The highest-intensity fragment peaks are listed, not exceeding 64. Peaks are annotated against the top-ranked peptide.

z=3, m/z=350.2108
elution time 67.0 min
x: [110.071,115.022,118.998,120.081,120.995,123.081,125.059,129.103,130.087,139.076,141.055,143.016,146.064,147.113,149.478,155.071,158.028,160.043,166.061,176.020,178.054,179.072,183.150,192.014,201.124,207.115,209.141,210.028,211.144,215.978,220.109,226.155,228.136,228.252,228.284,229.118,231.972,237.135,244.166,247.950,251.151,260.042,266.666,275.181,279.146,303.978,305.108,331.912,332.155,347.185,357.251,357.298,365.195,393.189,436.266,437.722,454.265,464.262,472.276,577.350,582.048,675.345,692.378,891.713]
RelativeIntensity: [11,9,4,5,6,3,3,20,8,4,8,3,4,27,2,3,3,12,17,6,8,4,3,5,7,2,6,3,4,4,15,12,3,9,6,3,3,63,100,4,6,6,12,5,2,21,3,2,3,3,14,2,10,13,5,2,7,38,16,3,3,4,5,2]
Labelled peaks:
* 147.113 = y(1)
* 244.166 = y(2)
* 357.251 = y(3)
* 472.276 = y(4)
* 237.135 = b(2)
* 464.262 = b(4)
* 577.350 = b(5)
* 692.378 = b(6)
* 129.103 = y(1)-H2O
* 130.087 = y(1)-NH3
* 226.155 = y(2)-H2O
* 454.265 = y(4)-H2O
* 675.345 = b(6)-NH3
* 209.141 = a(2)
* 436.266 = a(4)
* 183.150 = int LP-CO
* 201.124 = int ID-CO
* 211.144 = int LP
* 228.136 = int LN
* 229.118 = int ID
* 251.151 = int HL
* 365.195 = int HLN
* 110.071 = immonium H
Call: VHLNIDLPK
Probability: 0.99
Modified residues: none; Molecular formula: C48H81N13O13; Monoisotopic mass: 1047.6077 Da; Intensity explained: 61%; Backbone bonds with an ion: 6 of 8; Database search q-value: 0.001; Observed mass: 1047.611 Da; Residues whose order the peaks leave open: V1-H2, L3-N4

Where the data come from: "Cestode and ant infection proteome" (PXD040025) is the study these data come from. Organism: Temnothorax nylanderi. Digested with trypsin. Precursors were fragmented using HCD; instrument: Q Exactive HF.